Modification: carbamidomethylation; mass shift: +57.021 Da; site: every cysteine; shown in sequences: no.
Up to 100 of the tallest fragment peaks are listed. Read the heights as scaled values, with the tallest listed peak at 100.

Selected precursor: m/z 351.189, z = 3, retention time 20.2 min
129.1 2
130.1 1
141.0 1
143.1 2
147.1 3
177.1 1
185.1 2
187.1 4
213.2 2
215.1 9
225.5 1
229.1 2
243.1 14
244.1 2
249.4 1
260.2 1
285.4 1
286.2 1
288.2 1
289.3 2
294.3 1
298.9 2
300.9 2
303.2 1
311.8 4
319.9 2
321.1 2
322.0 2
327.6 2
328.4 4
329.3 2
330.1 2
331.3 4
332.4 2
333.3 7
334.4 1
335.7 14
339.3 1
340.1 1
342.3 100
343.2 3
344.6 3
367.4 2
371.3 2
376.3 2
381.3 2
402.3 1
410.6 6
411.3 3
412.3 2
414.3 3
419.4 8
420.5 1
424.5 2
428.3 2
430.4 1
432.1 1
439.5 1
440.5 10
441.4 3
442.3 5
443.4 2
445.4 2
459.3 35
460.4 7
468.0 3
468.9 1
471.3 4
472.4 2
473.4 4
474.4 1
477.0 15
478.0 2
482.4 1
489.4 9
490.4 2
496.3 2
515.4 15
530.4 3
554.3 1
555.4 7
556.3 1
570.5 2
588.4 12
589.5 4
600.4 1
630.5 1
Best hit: VDQINTHPK
Confidence in the match: fairly confident, 90%
PTMs: none; Elemental formula: C45H74N14O15; Theoretical neutral mass: 1050.5458 Da; Backbone bonds with an ion: 4 of 8; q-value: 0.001; Specificity: one end was not made by the enzyme; Order not fixed by the main ion series: Q3-T6, H7-P8
Interpreted peaks: y1 = 147.1, y3 = 381.3, y7^2 = 419.4, y8^2 = 477.0, b2 = 215.1, a2 = 187.1

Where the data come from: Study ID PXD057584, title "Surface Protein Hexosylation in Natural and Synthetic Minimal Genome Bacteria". Species listed for the study: Mycoplasmoides genitalium G37 and Mycoplasma mycoides subsp. capri str. GM12. Conditions of this sample: strain: JCVI-Syn3A; material: membrane-enriched cell fraction; genotype: synthetic minimal genome; medium: SP4 medium with 3 mg/mL maltose; time: stationary phase; extract: trypsin/Lys-C digest, C18 cleanup. Proteins were subjected to digestion with trypsin. Source instrument: LTQ Orbitrap Velos Pro. MS2 resolution: low (0.5 m/z tolerance).